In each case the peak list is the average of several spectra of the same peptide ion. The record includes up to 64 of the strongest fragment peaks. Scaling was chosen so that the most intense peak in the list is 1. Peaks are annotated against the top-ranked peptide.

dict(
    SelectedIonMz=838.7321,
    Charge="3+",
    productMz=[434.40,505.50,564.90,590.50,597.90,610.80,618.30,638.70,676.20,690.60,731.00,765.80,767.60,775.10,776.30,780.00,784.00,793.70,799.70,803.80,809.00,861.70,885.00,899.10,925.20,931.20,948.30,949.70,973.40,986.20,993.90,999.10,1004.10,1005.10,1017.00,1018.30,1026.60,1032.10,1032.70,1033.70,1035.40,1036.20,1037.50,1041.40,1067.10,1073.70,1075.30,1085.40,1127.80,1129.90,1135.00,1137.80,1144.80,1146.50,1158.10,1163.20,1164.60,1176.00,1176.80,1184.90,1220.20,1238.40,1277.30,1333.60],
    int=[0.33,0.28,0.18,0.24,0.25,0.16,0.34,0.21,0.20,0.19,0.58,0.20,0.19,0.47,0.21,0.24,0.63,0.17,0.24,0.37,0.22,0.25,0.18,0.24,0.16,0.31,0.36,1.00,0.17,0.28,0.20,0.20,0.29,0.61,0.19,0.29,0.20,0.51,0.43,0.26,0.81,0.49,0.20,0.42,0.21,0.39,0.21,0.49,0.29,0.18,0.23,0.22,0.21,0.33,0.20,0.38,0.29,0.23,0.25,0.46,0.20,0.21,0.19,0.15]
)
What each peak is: 1035.40 is y10; 784.00 is b13 2+; 1184.90 is b21 2+; 1041.40 is b18 2+; 1163.20 is y11; 948.30 is y9; 618.30 is y6; 1127.80 is b20 2+; 1018.30 is y10-NH3; 986.20 is b8-H2O; 899.10 is b7-H2O; 799.70 is y15 2+; 638.70 is y12 2+; 1238.40 is b10; 676.20 is b11 2+
Match: EVDYHC[Carbamidomethyl]ISSFLQSSNELASSLK [0.99]
Molecular formula: C108H168N28O39S | Calculated monoisotopic mass: 2513.1744 Da | Explained intensity: 28% | Backbone bonds with an ion: 9 of 21

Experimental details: The origin of the sample is Schizosaccharomyces pombe. Fragmentation by CID. Fragment tolerance: 0.5 m/z.